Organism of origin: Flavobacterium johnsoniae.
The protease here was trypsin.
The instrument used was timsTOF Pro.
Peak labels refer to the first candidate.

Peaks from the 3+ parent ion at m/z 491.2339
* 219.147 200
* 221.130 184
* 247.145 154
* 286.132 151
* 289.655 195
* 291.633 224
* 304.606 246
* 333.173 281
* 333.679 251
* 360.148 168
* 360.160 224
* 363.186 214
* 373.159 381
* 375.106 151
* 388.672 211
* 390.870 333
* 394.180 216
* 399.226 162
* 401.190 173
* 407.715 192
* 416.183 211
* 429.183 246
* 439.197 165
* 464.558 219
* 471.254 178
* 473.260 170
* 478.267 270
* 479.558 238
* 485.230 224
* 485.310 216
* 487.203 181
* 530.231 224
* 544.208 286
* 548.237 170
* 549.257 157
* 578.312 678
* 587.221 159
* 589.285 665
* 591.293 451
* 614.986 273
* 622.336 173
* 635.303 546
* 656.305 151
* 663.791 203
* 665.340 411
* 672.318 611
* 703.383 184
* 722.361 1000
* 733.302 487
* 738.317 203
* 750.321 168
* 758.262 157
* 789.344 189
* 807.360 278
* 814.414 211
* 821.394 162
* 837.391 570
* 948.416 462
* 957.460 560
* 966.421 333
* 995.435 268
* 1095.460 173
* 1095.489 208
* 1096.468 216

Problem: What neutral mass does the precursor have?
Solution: 1470.680 Da [(m/z − 1.00728) × 3].

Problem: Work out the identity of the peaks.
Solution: y4 578.312, y4++ 289.655, y5 +S 665.340, y5++ 333.173, y6 +G 722.361, y7 +D 837.391, y8 +E 966.421, y9 +E 1095.460, y9++ 548.237, b5 635.303, b6 +D 750.321, b7 +G 807.360, y8-H2O 948.416, y11-NH3++ 663.791, b6-NH3 733.302, b7-H2O 789.344, precursor-H2O+++ 485.230, y9 iso1 1096.468

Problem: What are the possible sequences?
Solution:
  KFTEEDGSFHFK	near certain

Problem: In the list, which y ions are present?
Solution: y4, y5, y6, y7, y8 and y9.

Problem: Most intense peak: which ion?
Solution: Identity of m/z 722.361: y6 - the last 6 residues (GSFHFK), charge 1+.